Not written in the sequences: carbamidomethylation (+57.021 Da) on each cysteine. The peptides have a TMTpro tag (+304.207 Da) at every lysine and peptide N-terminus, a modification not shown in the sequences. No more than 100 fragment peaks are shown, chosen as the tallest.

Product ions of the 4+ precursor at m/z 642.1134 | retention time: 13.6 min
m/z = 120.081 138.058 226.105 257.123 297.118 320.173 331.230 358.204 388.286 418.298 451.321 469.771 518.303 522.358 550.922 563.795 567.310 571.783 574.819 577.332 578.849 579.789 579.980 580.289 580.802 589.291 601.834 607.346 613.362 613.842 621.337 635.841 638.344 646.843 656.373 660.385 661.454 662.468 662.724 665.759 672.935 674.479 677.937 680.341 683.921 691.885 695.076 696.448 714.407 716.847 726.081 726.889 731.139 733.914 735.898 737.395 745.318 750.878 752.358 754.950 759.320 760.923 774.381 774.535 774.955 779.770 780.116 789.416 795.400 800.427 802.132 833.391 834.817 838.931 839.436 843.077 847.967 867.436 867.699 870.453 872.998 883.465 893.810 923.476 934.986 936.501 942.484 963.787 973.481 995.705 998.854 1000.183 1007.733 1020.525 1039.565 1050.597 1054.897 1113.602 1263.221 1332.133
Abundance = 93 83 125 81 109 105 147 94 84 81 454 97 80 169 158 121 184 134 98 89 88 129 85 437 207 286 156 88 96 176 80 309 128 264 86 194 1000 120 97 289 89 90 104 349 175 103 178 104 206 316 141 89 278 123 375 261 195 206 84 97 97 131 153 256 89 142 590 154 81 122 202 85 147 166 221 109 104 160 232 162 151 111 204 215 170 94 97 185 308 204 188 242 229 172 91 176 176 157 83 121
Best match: FDLNEPLHLSFLQNAAK (confidence 90%)
Calculated monoisotopic mass: 2564.4248 Da; Error: -0.1 ppm; Cleavages seen: 7 of 16; Source protein: Ubiquitin-like modifier-activating enzyme 6 (UBA6, A0AVT1); Residues whose order the peaks leave open: F1-D2, L3-E5, L7-H8, L9-S10, F11-A15
Peak labels: 451.321 [y1] | 735.898 [b10^2] | 635.841 [b8^2] | 923.476 [b5] | 567.310 [b2] | 1020.525 [b6] | 522.358 [y2] | 800.427 [b11-H2O^2] | 120.081 [imm(F)] | 726.889 [b10-H2O^2]

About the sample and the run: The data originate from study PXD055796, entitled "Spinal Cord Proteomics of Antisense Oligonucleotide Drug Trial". The biological material was derived from Homo sapiens. Recorded for this sample: run type: fraction series; material: spinal cord tissue; extract: high-pH reversed-phase peptide fraction; fraction: 24. Digestion protease: trypsin. Peptides were fragmented with HCD and the spectra were recorded on Orbitrap Astral.